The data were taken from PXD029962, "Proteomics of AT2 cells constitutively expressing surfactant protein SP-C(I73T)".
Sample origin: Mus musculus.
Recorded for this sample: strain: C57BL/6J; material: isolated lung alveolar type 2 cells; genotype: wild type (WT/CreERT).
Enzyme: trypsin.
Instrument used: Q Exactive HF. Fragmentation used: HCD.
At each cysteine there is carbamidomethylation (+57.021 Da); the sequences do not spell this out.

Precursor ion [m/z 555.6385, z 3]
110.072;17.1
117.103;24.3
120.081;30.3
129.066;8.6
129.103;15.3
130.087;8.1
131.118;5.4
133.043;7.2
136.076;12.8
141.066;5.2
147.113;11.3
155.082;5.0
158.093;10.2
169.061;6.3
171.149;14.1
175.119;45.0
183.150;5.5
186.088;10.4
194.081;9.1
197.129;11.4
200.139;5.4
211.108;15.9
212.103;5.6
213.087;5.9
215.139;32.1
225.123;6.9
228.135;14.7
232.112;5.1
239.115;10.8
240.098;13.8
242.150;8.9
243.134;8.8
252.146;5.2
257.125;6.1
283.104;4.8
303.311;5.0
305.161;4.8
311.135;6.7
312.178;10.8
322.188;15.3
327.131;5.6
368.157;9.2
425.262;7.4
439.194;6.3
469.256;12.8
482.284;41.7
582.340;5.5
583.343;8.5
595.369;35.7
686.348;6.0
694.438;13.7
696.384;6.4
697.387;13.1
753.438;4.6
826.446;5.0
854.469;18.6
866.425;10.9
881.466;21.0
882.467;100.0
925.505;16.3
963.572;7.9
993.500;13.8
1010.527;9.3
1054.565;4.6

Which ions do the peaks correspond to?
110.072: imm. H, 133.043: imm. C(cam), 158.093: y1-NH3, 175.119: y1, 215.139: a2, 225.123: b2-H2O, 243.134: b2, 312.178: y2, 425.262: y3, 482.284: y4, 595.369: y5, 694.438: y6, 854.469: y7, 925.505: y8

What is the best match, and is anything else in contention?
1. ELLQQQACVLGLHR, probability 0.99
Probably mixed in: VQGQNLFFR, 2+, precursor 554.80. Ions: 228.135: b2, 322.188: y2, 469.256: y3, 582.340: y4, 696.384: y5, 881.466: y7